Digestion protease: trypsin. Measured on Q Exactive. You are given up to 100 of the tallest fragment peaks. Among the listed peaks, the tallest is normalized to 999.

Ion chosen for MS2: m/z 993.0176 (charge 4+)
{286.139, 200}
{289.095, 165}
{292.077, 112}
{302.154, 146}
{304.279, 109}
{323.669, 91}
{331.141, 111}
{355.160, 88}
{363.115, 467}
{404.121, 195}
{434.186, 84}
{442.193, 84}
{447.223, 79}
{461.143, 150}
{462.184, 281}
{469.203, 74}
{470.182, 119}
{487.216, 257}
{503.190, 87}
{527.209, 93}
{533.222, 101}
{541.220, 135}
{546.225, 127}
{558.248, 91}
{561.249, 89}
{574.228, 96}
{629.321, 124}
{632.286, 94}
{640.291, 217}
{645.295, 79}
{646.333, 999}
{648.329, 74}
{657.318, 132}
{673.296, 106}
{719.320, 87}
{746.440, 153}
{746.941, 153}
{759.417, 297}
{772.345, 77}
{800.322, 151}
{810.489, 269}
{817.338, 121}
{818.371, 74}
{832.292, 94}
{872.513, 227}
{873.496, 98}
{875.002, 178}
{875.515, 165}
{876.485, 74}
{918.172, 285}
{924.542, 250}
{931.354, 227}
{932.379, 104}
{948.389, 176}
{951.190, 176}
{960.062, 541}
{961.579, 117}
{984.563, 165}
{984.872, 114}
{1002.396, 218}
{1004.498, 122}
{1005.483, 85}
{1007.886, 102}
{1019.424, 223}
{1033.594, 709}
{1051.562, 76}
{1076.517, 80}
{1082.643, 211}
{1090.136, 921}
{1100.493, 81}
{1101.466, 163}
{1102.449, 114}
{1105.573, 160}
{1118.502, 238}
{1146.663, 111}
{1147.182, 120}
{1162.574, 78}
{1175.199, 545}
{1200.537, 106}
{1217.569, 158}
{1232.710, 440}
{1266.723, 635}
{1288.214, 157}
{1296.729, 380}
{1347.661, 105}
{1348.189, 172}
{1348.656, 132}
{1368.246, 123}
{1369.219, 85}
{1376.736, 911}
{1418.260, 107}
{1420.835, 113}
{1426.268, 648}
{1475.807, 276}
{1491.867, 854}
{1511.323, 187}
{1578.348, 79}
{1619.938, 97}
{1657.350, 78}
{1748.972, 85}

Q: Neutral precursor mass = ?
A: The neutral mass is 3968.041 Da, from (m/z − 1.00728) × 4.

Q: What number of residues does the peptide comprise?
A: 36 amino acid residues.

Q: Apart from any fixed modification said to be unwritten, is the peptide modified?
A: Yes. On the peptide: carbamidomethylation on C8, carbamidomethylation on C13 and carbamidomethylation on C34.

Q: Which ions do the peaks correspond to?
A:
646.333 → y_5
323.669 → y_5^2
759.417 → y_6 +L
872.513 → y_7 +L
1082.643 → y_9 +PL
1266.723 → y_11 +PS
1491.867 → y_13 +PK
746.440 → y_13^2
1619.938 → y_14 +K
810.489 → y_14^2
875.002 → y_15^2 +E
924.542 → y_16^2 +V
960.062 → y_17^2 +A
1033.594 → y_18^2 +F
1090.136 → y_19^2 +L
1146.663 → y_20^2 +I
1175.199 → y_21^2 +G
1232.710 → y_22^2 +D
1296.729 → y_23^2 +Q
1376.736 → y_24^2 +C[+57.0215]
918.172 → y_24^3
1426.268 → y_25^2 +V
951.190 → y_25^3
1475.807 → y_26^2 +V
1511.323 → y_27^2 +A
1007.886 → y_27^3
1051.562 → y_28^3 +M
286.139 → b_3 +AVD
487.216 → b_5 +NS
657.318 → b_7 +GL
817.338 → b_8 +C[+57.0215]
948.389 → b_9 +M
1019.424 → b_10 +A
1118.502 → b_11 +V
1217.569 → b_12 +V
1288.214 → y_23-17^2
1368.246 → y_24-17^2
469.203 → b_5-18
470.182 → b_5-17
527.209 → b_6-17
640.291 → b_7-17
800.322 → b_8-17
931.354 → b_9-17
1002.396 → b_10-17
1100.493 → b_11-18
1101.466 → b_11-17
1200.537 → b_12-17
629.321 → a_7
289.095 → C[+57.0215]Q internal
292.077 → C[+57.0215]M internal
302.154 → MAV internal
331.141 → GLC[+57.0215] internal
363.115 → C[+57.0215]MA internal
404.121 → C[+57.0215]QD internal
447.223 → FAVE internal
461.143 → C[+57.0215]QDG internal
462.184 → GLC[+57.0215]M internal
503.190 → VC[+57.0215]QD internal
746.941 → y_13^2 isotope

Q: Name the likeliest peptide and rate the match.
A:
1. AVDNSGLC[+57.0215]MAVVC[+57.0215]QDGILFAVEKPKPSPLLLPTC[+57.0215]LR (confident)

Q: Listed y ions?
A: y5, y6, y7, y9, y11, y13, y14, y15, y16, y17, y18, y19, y20, y21, y22, y23, y24, y25, y26, y27 and y28.

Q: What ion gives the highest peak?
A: It is y_5 at m/z 646.333: the last 5 residues (PTCLR), charge 1+.

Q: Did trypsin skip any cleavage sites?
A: Zero missed sites.

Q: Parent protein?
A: Proteasome subunit alpha type (TGGT1_216450, S7VUL7), residues 30 to 65.